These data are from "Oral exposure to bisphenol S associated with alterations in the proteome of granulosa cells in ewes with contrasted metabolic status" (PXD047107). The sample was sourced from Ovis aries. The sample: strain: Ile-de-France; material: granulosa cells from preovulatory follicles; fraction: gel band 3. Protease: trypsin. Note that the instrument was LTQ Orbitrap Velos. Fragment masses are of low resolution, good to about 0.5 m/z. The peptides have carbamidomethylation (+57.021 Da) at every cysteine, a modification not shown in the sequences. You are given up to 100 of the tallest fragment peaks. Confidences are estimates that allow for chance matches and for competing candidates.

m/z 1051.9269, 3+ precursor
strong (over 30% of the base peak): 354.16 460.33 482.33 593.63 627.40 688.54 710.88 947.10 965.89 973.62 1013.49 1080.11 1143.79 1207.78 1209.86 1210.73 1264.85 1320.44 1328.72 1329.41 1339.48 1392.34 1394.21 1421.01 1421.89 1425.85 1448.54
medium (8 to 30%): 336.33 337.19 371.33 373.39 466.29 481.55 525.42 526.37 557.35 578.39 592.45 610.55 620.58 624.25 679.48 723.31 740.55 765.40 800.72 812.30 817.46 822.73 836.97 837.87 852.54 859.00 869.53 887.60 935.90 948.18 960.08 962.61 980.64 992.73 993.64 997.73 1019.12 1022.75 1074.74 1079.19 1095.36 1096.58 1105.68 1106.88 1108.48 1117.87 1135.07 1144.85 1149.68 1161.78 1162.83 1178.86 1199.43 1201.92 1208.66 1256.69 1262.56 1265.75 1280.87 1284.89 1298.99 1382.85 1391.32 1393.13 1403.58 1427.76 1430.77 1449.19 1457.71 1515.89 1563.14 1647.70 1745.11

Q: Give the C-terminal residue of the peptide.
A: Lysine, i.e. K.

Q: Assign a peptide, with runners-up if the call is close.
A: NQQKQLEQVIAINLLPSRDTQYLSLIK
How sure: 0.99

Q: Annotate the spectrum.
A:
y23++: 1328.72
y21++: 1207.78
y12: 1421.01
y24++: 1392.34
y12 iso1: 1421.89
b10 or b21++: 1209.86
y8 or b25+++: 965.89
y4: 460.33
b5: 627.40
b19++: 1095.36
b24++: 1391.32
b7-NH3: 852.54
b6: 740.55
b8-NH3: 980.64
y19++: 1079.19
b11: 1280.87
y3: 373.39
b8: 997.73
b7: 869.53
b3: 371.33

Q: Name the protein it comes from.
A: Fibrinogen alpha chain (JEQ12_007053, A0A835ZZ97), residues 228 to 254 (other genes whose proteins hold it: 1).

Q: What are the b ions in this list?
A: b3, b5, b6, b7, b8, b11, b19 and b24.